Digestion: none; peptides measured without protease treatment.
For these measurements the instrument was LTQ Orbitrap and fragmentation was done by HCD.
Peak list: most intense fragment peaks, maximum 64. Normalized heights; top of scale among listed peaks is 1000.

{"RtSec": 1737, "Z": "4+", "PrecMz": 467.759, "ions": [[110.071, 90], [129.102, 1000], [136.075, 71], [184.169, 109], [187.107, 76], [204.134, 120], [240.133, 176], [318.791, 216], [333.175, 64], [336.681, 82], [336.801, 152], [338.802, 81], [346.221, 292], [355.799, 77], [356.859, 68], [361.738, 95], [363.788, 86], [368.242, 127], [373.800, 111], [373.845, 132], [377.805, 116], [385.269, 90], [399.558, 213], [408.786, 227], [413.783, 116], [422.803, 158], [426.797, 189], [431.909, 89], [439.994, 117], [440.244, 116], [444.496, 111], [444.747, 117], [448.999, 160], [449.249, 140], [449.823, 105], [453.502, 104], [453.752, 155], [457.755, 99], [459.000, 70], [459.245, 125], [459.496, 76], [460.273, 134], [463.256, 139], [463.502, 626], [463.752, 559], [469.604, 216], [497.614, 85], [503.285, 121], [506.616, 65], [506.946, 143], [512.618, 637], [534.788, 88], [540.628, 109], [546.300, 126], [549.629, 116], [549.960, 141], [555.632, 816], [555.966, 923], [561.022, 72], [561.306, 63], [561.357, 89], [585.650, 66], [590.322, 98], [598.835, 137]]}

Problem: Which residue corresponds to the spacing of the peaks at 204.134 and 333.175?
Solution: Difference 129.041, in line with glutamate (E) (residue mass 129.043).

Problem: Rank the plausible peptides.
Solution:
- PPRERRFEKPLEEKG, very high, 99%

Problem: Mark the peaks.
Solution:
- y2 +KG, 204.134
- y3 +E, 333.175
- y6++ +PLE, 336.681
- b8++, 534.788
- b8+++, 356.859
- b9++ +K, 598.835
- b9+++, 399.558
- b10+++ +P, 431.909
- b11+++ +L, 469.604
- b12+++ +E, 512.618
- b13+++ +E, 555.632
- y2-NH3, 187.107
- b9-NH3++, 590.322
- p-H2O++++, 463.256
- p-NH3++++, 463.502
- p-NH3++++ isotope, 463.752
- b13+++ isotope, 555.966

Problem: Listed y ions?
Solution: y2, y3 and y6.